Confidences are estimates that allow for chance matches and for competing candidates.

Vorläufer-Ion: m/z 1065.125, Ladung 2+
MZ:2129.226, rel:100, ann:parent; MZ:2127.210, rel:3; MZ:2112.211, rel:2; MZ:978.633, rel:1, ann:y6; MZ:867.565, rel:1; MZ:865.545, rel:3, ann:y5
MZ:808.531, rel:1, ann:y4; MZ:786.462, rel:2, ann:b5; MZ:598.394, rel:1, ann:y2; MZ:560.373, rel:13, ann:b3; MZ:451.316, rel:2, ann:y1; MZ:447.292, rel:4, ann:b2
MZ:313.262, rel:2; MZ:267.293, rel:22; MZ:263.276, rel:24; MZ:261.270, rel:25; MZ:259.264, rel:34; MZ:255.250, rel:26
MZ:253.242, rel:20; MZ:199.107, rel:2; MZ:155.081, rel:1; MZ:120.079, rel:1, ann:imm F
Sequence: (+304.21)-AAIPEFMSLGPLFK(+304.21) (prob. 90%)
Chemical formula: C89[13C]14H163N17[15N]4O24S | Theoretical neutral mass: 2128.2252 Da | Share of listed intensity explained: 44% | Bond coverage: 8 of 13 | Neutral mass: 2128.235 Da | Residues the ladder does not order: A1-A2, P4-E5, F6-S8, P11-L12

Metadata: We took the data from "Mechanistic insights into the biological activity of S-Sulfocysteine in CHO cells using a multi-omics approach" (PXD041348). The sample under study is from Cricetulus griseus. Sample details: run type: fraction series; strain: CHO-K1 GS; material: cells; extract: tryptic peptides, high pH reversed-phase fraction; fraction: fraction 4. The sample was digested using trypsin. The data come from timsTOF Pro.